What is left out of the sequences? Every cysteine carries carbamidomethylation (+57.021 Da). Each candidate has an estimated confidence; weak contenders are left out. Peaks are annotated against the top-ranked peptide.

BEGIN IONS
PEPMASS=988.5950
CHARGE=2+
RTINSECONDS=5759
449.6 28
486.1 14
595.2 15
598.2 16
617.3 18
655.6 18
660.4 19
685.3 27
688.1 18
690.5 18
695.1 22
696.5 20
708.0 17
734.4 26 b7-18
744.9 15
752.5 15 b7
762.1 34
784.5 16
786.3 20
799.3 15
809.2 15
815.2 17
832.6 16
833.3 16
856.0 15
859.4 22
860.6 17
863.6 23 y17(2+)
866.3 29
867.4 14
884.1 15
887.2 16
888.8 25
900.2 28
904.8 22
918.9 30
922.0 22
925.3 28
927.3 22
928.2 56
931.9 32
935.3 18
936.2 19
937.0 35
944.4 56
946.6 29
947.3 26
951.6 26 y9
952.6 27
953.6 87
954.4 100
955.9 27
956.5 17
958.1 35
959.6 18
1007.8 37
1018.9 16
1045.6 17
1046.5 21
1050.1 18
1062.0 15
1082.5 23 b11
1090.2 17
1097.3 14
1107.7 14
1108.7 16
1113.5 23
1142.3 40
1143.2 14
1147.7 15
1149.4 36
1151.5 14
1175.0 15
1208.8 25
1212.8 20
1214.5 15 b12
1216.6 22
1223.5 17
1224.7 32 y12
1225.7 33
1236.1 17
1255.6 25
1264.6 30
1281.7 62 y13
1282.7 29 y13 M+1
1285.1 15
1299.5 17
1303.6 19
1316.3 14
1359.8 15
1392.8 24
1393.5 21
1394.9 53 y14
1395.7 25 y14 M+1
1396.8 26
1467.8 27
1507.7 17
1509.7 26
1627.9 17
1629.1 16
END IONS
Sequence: HLFAILGGSEGK(+4)LTVVAQK(+4)
Match confidence: very high, 98%
Not ruled out: none found
Elemental formula: C90H142[2H]8N24O25
Error: +2.4 ppm
Share of listed intensity explained: 14%
Backbone bonds with an ion: 7 of 18
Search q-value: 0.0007
Source protein: Stalled ribosome sensor GCN1 (GCN1, Q92616)
Observed mass: 1975.175 Da

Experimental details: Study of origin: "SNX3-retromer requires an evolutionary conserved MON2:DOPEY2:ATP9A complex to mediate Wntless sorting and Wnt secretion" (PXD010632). The sample material stems from Homo sapiens. The sample: strain: RPE-1; material: cell lysate; extract: GFP nanotrap immunoprecipitation; silac channels: GFP (light), GFP-SNX3 (medium), GFP-SNX12 (heavy). For digestion, trypsin was used. Fragmentation was carried out by CID, with LTQ Orbitrap Velos as the instrument. MS2 resolution: low (0.5 m/z tolerance).